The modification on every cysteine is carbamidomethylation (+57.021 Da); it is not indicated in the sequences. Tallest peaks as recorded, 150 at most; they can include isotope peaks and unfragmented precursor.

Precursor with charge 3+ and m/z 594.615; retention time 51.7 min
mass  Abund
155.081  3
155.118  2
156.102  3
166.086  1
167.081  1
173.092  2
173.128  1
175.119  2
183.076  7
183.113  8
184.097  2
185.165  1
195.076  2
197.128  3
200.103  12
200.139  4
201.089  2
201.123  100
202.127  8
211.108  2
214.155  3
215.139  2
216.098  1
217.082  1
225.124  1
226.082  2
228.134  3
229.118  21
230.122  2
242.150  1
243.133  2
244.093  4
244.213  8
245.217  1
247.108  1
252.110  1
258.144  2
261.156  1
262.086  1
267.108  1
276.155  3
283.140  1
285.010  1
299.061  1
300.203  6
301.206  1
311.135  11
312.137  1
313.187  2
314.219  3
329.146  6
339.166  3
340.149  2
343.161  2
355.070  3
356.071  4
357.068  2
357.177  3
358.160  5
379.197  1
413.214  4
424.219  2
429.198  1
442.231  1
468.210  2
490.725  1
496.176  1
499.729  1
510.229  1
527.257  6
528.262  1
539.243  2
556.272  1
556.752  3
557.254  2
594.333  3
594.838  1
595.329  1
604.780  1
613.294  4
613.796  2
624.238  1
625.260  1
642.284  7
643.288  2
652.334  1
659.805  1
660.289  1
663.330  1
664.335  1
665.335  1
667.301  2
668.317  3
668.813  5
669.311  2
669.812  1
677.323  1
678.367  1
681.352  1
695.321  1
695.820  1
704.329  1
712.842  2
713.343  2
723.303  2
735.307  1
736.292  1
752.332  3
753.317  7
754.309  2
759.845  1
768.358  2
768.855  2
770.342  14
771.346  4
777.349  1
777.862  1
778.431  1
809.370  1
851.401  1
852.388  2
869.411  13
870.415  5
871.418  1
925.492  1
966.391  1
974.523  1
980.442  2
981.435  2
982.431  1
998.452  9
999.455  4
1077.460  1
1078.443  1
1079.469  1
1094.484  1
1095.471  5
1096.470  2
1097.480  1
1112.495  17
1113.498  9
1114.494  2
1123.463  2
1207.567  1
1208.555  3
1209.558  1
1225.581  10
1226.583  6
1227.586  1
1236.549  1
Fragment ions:
m/z 173.092: int EA-CO
m/z 183.076: int EA-H2O
m/z 200.103: int AQ
m/z 200.139: int LN-CO
m/z 201.089: int EA
m/z 201.123: a2
m/z 202.127: a2 iso1
m/z 211.108: b2-H2O
m/z 214.155: int QL-CO
m/z 215.139: int LE-CO
m/z 216.098: int NE-CO
m/z 225.124: int LE-H2O
m/z 226.082: int NE-H2O
m/z 228.134: int LN
m/z 229.118: b2
m/z 230.122: b2 iso1
m/z 242.150: int QL
m/z 243.133: int LE
m/z 244.093: int NE
m/z 252.110: int NH
m/z 258.144: y2-H2O
m/z 267.108: int HE
m/z 276.155: y2
m/z 311.135: int EAQ-H2O
m/z 312.137: int EAQ-H2O iso1
m/z 313.187: int AQL
m/z 329.146: int EAQ
m/z 339.166: int LNE-H2O
m/z 340.149: b3-H2O
m/z 343.161: int NEV
m/z 357.177: int LNE
m/z 358.160: b3
m/z 413.214: y3
m/z 429.198: b4
m/z 442.231: int LEAQ
m/z 490.725: y8-H2O++
m/z 496.176: int DNHE
m/z 499.729: y8++
m/z 510.229: y4-NH3
m/z 527.257: y4
m/z 528.262: y4 iso1
m/z 539.243: b5-H2O
m/z 556.272: y14+++
m/z 556.752: y9++
m/z 557.254: y9++ iso1
m/z 604.780: y10-NH3++
m/z 613.294: y10++
m/z 613.796: y10++ iso1
m/z 625.260: y5-NH3
m/z 642.284: y5
m/z 643.288: y5 iso1
m/z 652.334: b6-H2O
m/z 668.317: y11-H2O++
m/z 668.813: y11-NH3++
m/z 669.311: y11-NH3++ iso1
m/z 669.812: y11-NH3++ iso2
m/z 677.323: y11++
m/z 704.329: y12-NH3++
m/z 712.842: y12++
m/z 713.343: y12++ iso1
m/z 752.332: y6-H2O
m/z 753.317: y6-NH3
m/z 768.358: y13-H2O++
m/z 768.855: y13-NH3++
m/z 770.342: y6
m/z 771.346: y6 iso1
m/z 851.401: y7-H2O
m/z 852.388: y7-NH3
m/z 869.411: y7
m/z 870.415: y7 iso1
m/z 871.418: y7 iso2
m/z 980.442: y8-H2O
m/z 998.452: y8
m/z 999.455: y8 iso1
m/z 1094.484: y9-H2O
m/z 1095.471: y9-NH3
m/z 1096.470: y9-NH3 iso1
m/z 1097.480: y9-NH3 iso2
m/z 1112.495: y9
m/z 1113.498: y9 iso1
m/z 1114.494: y9 iso2
m/z 1207.567: y10-H2O
m/z 1208.555: y10-NH3
m/z 1209.558: y10-NH3 iso1
m/z 1225.581: y10
m/z 1226.583: y10 iso1
m/z 1227.586: y10 iso2
Call: DLEAQLNEVQDNHEK (confident, 99%)
PTMs: none
Theoretical neutral mass: 1780.8228 Da
Cleavages seen: 13 of 14
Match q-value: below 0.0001
Protein: Myosin heavy chain (EHI_110180, C4LU72)

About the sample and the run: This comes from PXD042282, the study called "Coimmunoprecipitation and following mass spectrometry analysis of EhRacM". Sample organism: Entamoeba histolytica HM-1:IMSS. The digestion used trypsin. MS instrument: Orbitrap Fusion Lumos.